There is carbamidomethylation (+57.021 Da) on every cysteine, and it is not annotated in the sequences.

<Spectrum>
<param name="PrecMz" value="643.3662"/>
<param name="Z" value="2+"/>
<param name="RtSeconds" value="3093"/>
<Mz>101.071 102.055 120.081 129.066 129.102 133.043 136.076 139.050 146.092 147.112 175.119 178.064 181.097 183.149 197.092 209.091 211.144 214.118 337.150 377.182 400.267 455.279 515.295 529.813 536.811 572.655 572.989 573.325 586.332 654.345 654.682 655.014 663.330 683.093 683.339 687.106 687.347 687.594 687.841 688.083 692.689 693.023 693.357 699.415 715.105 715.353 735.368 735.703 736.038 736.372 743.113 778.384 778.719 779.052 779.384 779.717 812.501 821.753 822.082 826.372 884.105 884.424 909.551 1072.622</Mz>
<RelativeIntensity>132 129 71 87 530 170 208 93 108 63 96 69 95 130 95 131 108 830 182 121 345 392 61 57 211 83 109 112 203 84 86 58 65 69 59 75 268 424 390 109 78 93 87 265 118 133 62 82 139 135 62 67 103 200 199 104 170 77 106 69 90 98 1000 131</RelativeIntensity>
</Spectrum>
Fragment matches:
ion	m/z
Y immonium	136.08
y1	175.12
b2-17	197.09
b2	214.12
b3	377.18
y3	400.27
y8^2+	455.28
y4	515.30
y9^2+	536.81
y5	586.33
y6	699.42
y7	812.50
y8	909.55
y9	1072.62
Candidate peptides:
* VNYPIIADPKR (very strong)
PTMs: none
Molecular formula: C59H96N16O16
Theoretical neutral mass: 1284.7190 Da
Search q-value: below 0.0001
Observed mass: 1284.718 Da

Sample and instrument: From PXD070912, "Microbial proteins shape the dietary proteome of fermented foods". Experimental condition: material: tempeh; extract: SDS lysate, S-Trap tryptic peptides. The proteins were cleaved with trypsin. Instrument and fragmentation method: Orbitrap Exploris 480, HCD.